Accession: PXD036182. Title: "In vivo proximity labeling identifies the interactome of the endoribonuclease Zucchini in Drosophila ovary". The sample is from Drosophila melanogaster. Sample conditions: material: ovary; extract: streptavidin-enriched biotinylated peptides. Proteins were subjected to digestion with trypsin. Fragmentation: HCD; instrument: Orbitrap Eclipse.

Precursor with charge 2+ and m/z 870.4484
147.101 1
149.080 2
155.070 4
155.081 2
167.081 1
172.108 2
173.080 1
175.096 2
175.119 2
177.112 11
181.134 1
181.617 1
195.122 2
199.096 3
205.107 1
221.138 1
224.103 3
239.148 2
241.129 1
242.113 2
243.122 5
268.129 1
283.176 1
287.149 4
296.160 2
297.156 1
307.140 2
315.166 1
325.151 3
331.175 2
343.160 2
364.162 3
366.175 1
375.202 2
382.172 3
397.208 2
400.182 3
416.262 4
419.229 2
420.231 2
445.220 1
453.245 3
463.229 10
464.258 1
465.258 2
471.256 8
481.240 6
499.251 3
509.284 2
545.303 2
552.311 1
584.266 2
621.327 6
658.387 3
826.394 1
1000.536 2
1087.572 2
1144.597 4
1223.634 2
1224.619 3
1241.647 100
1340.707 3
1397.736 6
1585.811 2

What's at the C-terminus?
Residue: arginine (R).

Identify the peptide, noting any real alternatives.
- GPSTGVPGSENVIEAVAR	99%

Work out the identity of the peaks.
y1+ = 175.119 | y4+ = 416.262 | y5+ = 545.303 | y6+ = 658.387 | y9+ = 1000.536 | y10+ = 1087.572 | y11+ = 1144.597 | y12+ = 1241.647 | y12++ = 621.327 | y13+ = 1340.707 | y14+ = 1397.736 | y16+ = 1585.811 | b2+ = 155.081 | b3+ = 242.113 | b4+ = 343.160 | b5+ = 400.182 | b6+ = 499.251 | y12-H2O+ = 1223.634 | y12-NH3+ = 1224.619 | b3-H2O+ = 224.103 | b4-H2O+ = 325.151 | b5-H2O+ = 382.172 | b6-H2O+ = 481.240 | a4+ = 315.166 | a6+ = 471.256 | internal-PGSENV = 584.266

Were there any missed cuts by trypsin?
None present.

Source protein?
Vitellogenin-3 (Yp3, P06607), residues 321 to 338 (not unique: other genes encoding it, 1).

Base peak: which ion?
The m/z 1241.647 peak is y12+, meaning the last 12 residues (PGSENVIEAVAR), charge 1+.

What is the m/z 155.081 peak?
At m/z 155.081: b2+, corresponding to the first 2 residues (GP), charge 1+.